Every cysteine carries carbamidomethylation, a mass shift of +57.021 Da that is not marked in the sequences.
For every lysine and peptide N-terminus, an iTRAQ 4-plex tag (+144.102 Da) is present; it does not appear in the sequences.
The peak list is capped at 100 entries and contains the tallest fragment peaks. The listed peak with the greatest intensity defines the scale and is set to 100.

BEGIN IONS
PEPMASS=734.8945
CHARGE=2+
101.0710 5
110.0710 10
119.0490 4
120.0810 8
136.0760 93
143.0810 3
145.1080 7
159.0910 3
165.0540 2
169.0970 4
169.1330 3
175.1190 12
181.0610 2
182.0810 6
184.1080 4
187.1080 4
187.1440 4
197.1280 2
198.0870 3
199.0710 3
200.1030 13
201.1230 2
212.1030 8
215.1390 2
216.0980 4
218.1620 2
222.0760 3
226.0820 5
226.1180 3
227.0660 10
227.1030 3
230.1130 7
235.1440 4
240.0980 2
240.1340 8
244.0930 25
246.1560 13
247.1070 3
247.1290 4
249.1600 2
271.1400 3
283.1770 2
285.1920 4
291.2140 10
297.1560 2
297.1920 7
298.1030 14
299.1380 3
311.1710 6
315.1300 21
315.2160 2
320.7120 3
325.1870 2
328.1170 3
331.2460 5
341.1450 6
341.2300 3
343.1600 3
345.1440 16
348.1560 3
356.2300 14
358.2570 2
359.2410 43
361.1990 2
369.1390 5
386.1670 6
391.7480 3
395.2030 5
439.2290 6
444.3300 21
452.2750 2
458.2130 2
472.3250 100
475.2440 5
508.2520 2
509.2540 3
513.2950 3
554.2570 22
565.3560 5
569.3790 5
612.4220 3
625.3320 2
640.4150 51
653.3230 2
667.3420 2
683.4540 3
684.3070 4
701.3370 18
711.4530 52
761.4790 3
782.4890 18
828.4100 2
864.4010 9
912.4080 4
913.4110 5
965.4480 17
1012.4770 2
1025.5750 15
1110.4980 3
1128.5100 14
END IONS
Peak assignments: [(182.08, "y1 +Y"), (345.14, "y2 +Y"), (246.16, "b1 +T"), (359.24, "b2 +I"), (472.33, "b3 +L"), (569.38, "b4 +P"), (640.42, "b5 +A"), (711.45, "b6 +A"), (782.49, "b7 +A"), (1025.58, "b9 +QD"), (341.23, "b2-H2O"), (218.16, "a1"), (331.25, "a2"), (444.33, "a3"), (612.42, "a5"), (683.45, "a6"), (143.08, "internal AA"), (169.10, "internal PA"), (200.10, "internal AQ"), (216.10, "internal QD-CO"), (240.13, "internal PAA"), (244.09, "internal QD"), (271.14, "internal AAQ"), (311.17, "internal PAAA"), (315.13, "internal AQD"), (343.16, "internal QDV"), (386.17, "internal AAQD"), (439.23, "internal PAAAQ"), (554.26, "internal PAAAQD"), (101.07, "imm. Q"), (136.08, "imm. Y"), (145.11, "whole tag")]
Interpretation: TILPAAAQDVYY
ID confidence: 0.99
Formula: C66[13C]3H105N14[15N]O20
Share of listed intensity explained: 64%
Backbone bonds with an ion: 10 of 11
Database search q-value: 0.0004
Protein match: Dolichyl-diphosphooligosaccharide--protein glycosyltransferase subunit 1 (Rpn1, Q91YQ5)
Protein positions: 283-294
Precursor neutral mass: 1467.774 Da
Specificity: one end was not made by the enzyme
Order not shown by the fragments: Q8-D9

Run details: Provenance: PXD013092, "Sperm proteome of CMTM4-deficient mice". The sample was sourced from Mus musculus. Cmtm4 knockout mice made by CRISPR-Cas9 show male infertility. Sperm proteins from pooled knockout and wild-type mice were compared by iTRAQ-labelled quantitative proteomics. Experimental condition: material: sperm; itraq mix: Cmtm4 knockout and wild type. The peptides come from proteins digested with trypsin. These spectra were measured on Q Exactive.